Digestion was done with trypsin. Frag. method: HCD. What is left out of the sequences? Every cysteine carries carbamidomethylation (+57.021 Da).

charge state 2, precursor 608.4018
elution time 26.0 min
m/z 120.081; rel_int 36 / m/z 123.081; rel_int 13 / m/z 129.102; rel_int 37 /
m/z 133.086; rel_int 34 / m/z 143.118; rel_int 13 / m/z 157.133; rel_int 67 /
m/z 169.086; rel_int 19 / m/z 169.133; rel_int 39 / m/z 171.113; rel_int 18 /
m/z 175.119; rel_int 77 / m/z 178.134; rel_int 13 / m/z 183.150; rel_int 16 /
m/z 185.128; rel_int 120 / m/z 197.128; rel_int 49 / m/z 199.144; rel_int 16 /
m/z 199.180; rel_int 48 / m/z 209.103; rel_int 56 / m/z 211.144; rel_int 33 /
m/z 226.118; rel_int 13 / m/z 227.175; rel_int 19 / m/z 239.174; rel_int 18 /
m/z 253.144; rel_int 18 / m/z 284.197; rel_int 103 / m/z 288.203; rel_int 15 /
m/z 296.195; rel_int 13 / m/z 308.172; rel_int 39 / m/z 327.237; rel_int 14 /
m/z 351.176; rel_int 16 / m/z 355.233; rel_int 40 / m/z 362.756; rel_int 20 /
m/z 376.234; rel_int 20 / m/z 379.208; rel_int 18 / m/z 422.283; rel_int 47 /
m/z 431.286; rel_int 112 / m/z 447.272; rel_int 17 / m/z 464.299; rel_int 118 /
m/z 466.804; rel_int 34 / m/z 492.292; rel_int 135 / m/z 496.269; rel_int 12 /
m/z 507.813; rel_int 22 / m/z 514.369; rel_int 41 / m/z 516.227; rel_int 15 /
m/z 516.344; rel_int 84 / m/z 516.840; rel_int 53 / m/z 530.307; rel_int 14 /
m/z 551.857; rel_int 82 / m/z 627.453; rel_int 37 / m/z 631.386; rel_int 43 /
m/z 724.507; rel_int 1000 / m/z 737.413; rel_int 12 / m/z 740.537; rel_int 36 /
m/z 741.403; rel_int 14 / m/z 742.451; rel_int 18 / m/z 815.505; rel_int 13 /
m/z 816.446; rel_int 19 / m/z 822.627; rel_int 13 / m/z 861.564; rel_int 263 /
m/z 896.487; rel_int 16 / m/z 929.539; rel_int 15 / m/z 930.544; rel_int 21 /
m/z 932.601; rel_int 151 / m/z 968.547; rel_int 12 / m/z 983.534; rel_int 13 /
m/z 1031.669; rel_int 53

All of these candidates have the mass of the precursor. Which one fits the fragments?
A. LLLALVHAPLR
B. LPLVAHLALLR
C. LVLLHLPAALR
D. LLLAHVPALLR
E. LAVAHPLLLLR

Answer: E

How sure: firm
Annotation: y6 724.507, y7 861.564, y8 932.601, b5 492.292, b2 185.128, a5 464.299, y7^2 431.286, b3 284.197, y10^2 551.857, y1 175.119, a2 157.133, internal AH 209.103, y9 1031.669, internal LL-28 199.180, y4 514.369, b4 355.233, internal VAH 308.172, y5 627.453, y8^2 466.804, internal PL 211.144, y6^2 362.756, internal LL 227.175, internal AVAH 379.208, internal AV 171.113, internal PL-28 183.150, y2 288.203, a4 327.237, b8 815.505, internal AV-28 143.118